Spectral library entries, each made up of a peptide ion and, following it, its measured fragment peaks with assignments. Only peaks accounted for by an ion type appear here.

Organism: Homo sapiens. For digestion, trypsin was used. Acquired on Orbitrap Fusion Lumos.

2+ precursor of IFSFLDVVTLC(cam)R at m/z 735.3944
175.119	23	y1
201.123	12	internal VT
207.112	14	internal FS-28
233.165	82	a2
235.108	13	internal FS
261.160	33	b2
330.178	21	b3-18
348.192	19	b3
549.280	40	y4
648.353	43	y5
747.418	40	y6
862.446	70	y7
975.526	46	y8
1122.609	13	y9
1209.634	100	y10
Confidence: 0.99

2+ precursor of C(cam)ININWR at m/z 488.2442
133.043	14	a1
158.092	1	y1-17
159.091	1	imm. W
175.119	8	y1
200.139	4	internal IN-28
228.135	3	internal IN
246.127	92	a2
274.122	10	b2
342.176	2	internal NIN
344.171	3	y2-17
361.199	6	y2
371.137	1	b3-17
388.164	6	b3
458.214	4	y3-17
475.242	19	y3
479.240	3	p-18(2+)
501.251	1	b4
588.325	18	y4
685.340	9	y5-17
702.366	100	y5
815.450	9	y6
Confidence: 0.99

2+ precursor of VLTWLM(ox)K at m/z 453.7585
104.052	5	imm. M
129.102	33	y1-18
130.086	18	y1-17
147.112	29	y1
159.091	11	imm. W
185.164	100	a2
213.159	27	b2
230.150	14	y2-64
294.147	29	y2
343.233	13	y3-64
401.216	15	internal LTW
407.233	21	y3
593.309	14	y4
630.360	60	y5-64
694.360	64	y5
Confidence: 0.99

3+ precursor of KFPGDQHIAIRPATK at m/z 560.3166
147.112	6	y1
258.159	6	b2-18
259.144	4	b2-17
270.107	4	internal PGD
276.170	14	b2
301.189	2	y3-18
398.167	6	internal PGDQ
405.697	3	b7(2+)
416.254	4	y4
468.594	7	y13(3+)
535.223	11	internal PGDQH
567.841	4	y10(2+)
572.349	6	y5
648.310	6	internal PGDQHI
653.869	6	y12(2+)
673.326	4	b6
685.438	8	y6
693.381	6	y13-18(2+)
693.884	8	y13-17(2+)
702.392	100	y13(2+)
756.472	31	y7
767.418	3	y14-17(2+)
775.928	17	y14(2+)
776.426	21	y14(2+) 13C
810.389	5	b7
869.553	17	y8
1006.618	6	y9
1134.663	3	y10
Confidence: 0.99